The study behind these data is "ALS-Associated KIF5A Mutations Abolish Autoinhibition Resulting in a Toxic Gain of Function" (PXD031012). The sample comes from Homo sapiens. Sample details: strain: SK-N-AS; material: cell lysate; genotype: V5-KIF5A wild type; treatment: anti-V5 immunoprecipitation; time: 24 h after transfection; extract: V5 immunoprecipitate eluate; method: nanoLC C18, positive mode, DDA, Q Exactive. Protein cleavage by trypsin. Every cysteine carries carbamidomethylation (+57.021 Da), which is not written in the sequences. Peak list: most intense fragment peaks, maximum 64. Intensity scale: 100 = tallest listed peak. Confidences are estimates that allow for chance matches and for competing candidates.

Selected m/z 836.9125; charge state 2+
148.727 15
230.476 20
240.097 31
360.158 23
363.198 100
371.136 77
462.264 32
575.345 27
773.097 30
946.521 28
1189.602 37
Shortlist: {"(pyro)-QQMLDQEELLVSTR": "99%"}
Mods: cyclisation to pyroglutamate on the N-terminus
Molecular formula: C70H117N19O26S
Theoretical neutral mass: 1671.8138 Da
Precursor error: -2.0 ppm
Bonds covered: 7 of 13
Protein match: Kinesin heavy chain isoform 5A (KIF5A, Q12840)
Position in protein: 447-460
Taxon: Homo sapiens
Fragment assignments:
148.727 15 unassigned
230.476 20 unassigned
240.097 31 b2+
360.158 23 MLD internal
363.198 100 y3+
371.136 77 b3+
462.264 32 y4+
575.345 27 y5+
773.097 30 unassigned
946.521 28 y8+
1189.602 37 y10+